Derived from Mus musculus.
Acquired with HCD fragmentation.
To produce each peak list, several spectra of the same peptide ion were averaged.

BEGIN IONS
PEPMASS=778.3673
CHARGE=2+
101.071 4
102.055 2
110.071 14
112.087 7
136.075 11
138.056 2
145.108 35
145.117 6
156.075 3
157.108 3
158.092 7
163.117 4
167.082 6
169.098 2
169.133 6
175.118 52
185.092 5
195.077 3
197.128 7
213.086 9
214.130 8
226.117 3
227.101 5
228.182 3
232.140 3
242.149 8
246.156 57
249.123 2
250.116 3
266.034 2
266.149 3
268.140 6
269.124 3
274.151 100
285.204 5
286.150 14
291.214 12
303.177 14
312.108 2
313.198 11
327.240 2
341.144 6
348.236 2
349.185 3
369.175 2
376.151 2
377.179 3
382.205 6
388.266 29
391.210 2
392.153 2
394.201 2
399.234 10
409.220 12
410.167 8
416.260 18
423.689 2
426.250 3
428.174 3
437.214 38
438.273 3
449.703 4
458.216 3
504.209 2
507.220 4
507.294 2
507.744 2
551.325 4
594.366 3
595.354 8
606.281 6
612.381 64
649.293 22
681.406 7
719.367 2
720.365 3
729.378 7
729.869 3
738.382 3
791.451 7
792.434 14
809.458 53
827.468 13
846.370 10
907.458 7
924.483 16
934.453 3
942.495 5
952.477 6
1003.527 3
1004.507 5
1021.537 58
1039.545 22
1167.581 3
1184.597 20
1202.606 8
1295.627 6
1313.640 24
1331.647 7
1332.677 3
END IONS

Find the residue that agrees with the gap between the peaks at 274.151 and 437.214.
With a residue mass of 163.063, tyrosine (Y) matches the gap of 163.063.

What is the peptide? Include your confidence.
1. (+144.10)-EYPDQS(+79.97)PVLQR: 0.99

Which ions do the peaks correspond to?
101.071 [Imm-Q], 102.055 [Imm-E], 112.087 [Imm-R-NH3], 136.075 [Imm-Y], 145.108 [whole tag], 157.108 [y1-H2O], 158.092 [y1-NH3], 169.133 [internal-PV-CO], 175.118 [y1], 185.092 [internal-PD-CO], 197.128 [internal-PV], 213.086 [internal-PD], 242.149 [internal-LQ], 246.156 [a1], 274.151 [b1], 286.150 [y2-NH3], 303.177 [y2], 341.144 [internal-PDQ], 376.151 [internal-YPD], 399.234 [y3-NH3], 409.220 [a2], 416.260 [y3], 437.214 [b2], 438.273 [internal-PVLQ], 504.209 [internal-YPDQ], 595.354 [y5-NH3], 612.381 [y5], 649.293 [b4], 681.406 [y6-H3PO4], 729.378 [p-H3PO4++], 729.869 [p-H3PO4++ M+1], 809.458 [y7-H3PO4], 846.370 [b6-H3PO4], 924.483 [y8-H3PO4], 1021.537 [y9-H3PO4], 1184.597 [y10-H3PO4]

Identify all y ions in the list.
y1, y2, y3 and y5.

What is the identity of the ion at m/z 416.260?
At m/z 416.260: y3, corresponding to the last 3 residues (LQR), charge 1+.